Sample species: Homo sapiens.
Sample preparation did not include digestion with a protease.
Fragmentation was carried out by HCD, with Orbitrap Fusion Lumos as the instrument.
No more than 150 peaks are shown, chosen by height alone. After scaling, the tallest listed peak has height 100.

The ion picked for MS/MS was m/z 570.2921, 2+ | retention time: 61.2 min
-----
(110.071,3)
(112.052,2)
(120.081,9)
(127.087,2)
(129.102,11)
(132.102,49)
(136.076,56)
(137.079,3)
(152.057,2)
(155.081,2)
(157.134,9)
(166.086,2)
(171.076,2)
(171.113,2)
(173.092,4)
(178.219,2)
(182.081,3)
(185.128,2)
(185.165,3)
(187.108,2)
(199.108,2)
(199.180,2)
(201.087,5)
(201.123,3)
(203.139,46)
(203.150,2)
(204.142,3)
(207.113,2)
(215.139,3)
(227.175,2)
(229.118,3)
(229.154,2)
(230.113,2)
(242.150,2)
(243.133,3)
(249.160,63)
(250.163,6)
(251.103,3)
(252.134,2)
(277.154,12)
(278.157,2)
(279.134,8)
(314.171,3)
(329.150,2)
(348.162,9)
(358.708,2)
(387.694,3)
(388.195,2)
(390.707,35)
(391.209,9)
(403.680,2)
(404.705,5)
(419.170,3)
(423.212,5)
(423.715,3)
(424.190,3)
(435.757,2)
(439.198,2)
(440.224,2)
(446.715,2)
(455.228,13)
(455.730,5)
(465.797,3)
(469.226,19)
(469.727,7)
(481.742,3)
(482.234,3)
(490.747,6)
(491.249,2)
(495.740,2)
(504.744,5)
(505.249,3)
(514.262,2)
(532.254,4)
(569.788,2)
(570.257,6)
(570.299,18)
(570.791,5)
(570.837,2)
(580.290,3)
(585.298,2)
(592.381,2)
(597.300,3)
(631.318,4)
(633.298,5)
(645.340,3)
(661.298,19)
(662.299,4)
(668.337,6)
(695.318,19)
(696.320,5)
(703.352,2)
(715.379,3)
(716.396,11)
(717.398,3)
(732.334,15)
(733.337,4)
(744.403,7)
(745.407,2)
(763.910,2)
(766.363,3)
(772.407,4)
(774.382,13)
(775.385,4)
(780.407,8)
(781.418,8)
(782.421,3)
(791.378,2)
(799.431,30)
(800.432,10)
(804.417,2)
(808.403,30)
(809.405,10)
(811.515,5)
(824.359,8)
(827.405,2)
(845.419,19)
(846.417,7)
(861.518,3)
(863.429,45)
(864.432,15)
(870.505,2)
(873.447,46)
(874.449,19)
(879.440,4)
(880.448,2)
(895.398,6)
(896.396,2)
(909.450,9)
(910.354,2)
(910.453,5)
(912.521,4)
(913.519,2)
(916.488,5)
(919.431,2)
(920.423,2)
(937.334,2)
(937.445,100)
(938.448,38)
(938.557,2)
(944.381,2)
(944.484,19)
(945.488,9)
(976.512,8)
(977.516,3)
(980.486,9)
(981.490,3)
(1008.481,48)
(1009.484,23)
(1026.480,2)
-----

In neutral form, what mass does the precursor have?
By the relation M = (m/z − 1.00728) × 2, M is 1138.570 Da.

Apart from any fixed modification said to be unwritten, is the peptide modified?
Yes. The peptide carries the following: oxidation on M3.

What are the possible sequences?
YIM[+15.9949]RDLEAL 0.99

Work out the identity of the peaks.
132.102 y1 | 136.076 imm Y | 137.079 imm Y isotope | 173.092 internal EA-CO | 185.128 y2-H2O | 201.087 internal EA | 201.123 internal DL-CO | 203.139 y2 | 204.142 y2 isotope | 215.139 internal LE-CO | 229.118 internal DL | 243.133 internal LE | 249.160 a2 | 250.163 a2 isotope | 277.154 b2 | 278.157 b2 isotope | 314.171 y3-H2O | 348.162 b5++ | 404.705 b6++ | 419.170 internal M[+15.9949]RD | 423.212 y7-H2O++ | 423.715 y7-H2O++ isotope | 424.190 b3 | 469.226 b7++ | 469.727 b7++ isotope | 495.740 b8-H2O++ | 504.744 b8++ | 505.249 b8++ isotope | 514.262 internal RDLE | 532.254 internal IM[+15.9949]RD | 580.290 b4 | 631.318 b5-CH4SO | 695.318 b5 | 696.320 b5 isotope | 716.396 y6 | 717.398 y6 isotope | 744.403 b6-CH4SO | 745.407 b6-CH4SO isotope | 780.407 a6 | 791.378 b6-NH3 | 799.431 y7-CH4SO | 800.432 y7-CH4SO isotope | 808.403 b6 | 809.405 b6 isotope | 845.419 y7-H2O | 846.417 y7-H2O isotope | 863.429 y7 | 864.432 y7 isotope | 873.447 b7-CH4SO | 874.449 b7-CH4SO isotope | 909.450 a7 | 910.453 a7 isotope | 912.521 y8-CH4SO | 913.519 y8-CH4SO isotope | 919.431 b7-H2O | 920.423 b7-NH3 | 937.445 b7 | 938.448 b7 isotope | 944.484 b8-CH4SO | 945.488 b8-CH4SO isotope | 976.512 y8 | 977.516 y8 isotope | 980.486 a8 | 981.490 a8 isotope | 1008.481 b8 | 1009.484 b8 isotope